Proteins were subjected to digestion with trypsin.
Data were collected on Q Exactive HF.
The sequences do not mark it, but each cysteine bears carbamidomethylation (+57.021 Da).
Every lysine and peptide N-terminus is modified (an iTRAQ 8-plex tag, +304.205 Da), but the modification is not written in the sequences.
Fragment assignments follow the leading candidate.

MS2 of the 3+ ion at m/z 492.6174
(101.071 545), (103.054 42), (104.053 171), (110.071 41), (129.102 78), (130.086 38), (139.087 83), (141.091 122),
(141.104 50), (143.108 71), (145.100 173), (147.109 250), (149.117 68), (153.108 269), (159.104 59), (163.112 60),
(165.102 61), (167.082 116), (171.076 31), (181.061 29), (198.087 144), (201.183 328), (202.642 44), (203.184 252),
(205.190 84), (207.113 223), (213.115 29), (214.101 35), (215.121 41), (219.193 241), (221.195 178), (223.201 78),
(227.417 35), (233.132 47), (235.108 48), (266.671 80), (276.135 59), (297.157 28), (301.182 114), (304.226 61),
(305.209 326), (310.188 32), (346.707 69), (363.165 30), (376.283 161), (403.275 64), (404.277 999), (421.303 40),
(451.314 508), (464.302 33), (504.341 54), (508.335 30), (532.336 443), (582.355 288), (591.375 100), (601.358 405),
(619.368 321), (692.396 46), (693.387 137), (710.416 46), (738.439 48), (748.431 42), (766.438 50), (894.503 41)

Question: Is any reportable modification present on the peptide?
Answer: No reportable modification.

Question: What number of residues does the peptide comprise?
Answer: Peptide length = 7 residues.

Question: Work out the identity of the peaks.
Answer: [(451.31, "y1 +K"), (582.36, "y2 +M"), (710.42, "y3 +Q"), (404.28, "b1 +V"), (532.34, "b2 +Q"), (619.37, "b3 +S"), (766.44, "b4 +F"), (894.50, "b5 +Q"), (693.39, "y3-17"), (601.36, "b3-18"), (748.43, "b4-18"), (376.28, "a1"), (504.34, "a2"), (591.38, "a3"), (738.44, "a4"), (207.11, "int SF-28"), (235.11, "int SF"), (276.14, "int FQ"), (363.17, "int QSF"), (101.07, "imm Q"), (104.05, "imm M"), (305.21, "cleaved tag")]

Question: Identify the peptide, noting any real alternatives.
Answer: VQSFQMK
ID confidence: very strong, 99%
Other contenders: none

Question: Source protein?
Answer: Vacuolar protein sorting-associated protein 35 (VPS35, A0A452G510), residues 25 to 31 (shared; other genes: 1).